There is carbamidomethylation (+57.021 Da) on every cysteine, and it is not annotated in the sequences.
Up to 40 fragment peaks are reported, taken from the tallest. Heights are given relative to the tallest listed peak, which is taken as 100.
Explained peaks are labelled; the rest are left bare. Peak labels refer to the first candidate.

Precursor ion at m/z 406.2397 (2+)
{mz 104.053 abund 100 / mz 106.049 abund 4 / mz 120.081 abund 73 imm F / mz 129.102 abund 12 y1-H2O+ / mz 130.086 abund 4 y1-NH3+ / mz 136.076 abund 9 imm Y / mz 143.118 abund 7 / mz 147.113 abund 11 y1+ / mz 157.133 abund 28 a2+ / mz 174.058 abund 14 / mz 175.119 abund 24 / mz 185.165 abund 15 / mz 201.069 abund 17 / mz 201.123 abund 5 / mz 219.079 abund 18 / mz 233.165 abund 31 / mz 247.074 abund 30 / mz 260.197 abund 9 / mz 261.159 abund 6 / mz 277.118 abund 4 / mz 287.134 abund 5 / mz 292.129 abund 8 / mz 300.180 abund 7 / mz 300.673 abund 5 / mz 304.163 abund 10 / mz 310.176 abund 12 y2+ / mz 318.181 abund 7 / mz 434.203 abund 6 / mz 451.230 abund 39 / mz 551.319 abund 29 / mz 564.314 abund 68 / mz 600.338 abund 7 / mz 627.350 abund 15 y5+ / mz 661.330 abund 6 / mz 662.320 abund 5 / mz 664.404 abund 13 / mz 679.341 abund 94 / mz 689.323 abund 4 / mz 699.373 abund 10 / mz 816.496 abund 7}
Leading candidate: AIGFIYK (0.75); or FLGFSIK (0.15)
Another sequence also explains some of the peaks.

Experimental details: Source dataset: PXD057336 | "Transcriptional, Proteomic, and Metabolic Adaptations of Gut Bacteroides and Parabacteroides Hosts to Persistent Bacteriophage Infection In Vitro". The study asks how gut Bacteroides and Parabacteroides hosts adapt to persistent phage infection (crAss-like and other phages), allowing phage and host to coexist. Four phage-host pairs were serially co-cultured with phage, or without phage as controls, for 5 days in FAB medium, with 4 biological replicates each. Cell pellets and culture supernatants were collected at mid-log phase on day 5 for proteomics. Protease for the digest: trypsin. Fragmentation by HCD; spectra measured on Orbitrap Exploris 480.